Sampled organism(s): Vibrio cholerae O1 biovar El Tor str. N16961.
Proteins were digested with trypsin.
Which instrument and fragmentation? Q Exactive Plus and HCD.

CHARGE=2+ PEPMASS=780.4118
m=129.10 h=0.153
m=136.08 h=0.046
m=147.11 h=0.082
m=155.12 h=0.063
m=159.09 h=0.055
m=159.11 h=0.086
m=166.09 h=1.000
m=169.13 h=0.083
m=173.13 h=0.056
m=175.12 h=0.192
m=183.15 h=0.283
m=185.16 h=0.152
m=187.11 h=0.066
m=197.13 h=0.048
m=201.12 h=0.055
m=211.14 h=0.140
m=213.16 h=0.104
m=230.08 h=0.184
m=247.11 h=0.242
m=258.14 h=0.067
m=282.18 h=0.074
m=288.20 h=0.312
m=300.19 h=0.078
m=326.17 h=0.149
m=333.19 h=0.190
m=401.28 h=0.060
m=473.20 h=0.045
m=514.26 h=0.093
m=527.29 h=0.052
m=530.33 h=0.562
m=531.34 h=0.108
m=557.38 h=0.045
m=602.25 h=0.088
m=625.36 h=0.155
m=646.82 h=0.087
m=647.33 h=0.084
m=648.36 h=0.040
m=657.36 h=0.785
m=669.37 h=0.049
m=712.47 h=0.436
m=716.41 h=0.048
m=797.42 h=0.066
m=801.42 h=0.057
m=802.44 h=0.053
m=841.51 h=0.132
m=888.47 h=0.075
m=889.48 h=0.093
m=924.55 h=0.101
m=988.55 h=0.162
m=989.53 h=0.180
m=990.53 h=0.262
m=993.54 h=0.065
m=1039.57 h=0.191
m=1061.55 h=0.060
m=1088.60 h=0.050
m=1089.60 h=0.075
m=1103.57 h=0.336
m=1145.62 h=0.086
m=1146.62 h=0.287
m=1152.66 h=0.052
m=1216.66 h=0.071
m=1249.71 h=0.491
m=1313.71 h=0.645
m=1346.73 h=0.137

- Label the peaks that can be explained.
  175.12	y1+
288.20	y2+
401.28	y3+
712.47	y6+
841.51	y7+
988.55	y8+
1103.57	y9+
1216.66	y10+
1313.71	y11+
657.36	y11++
247.11	b2+
924.55	y8-CH4SO+
1039.57	y9-CH4SO+
1152.66	y10-CH4SO+
1249.71	y11-CH4SO+
625.36	y11-CH4SO++
648.36	y11-H2O++
326.17	int(PLD)
473.20	int(M(+15.99)PLD)
602.25	int(PLDM(+15.99)E)

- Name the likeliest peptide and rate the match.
  VM(+15.99)PLDM(+15.99)EPTLLLR 0.99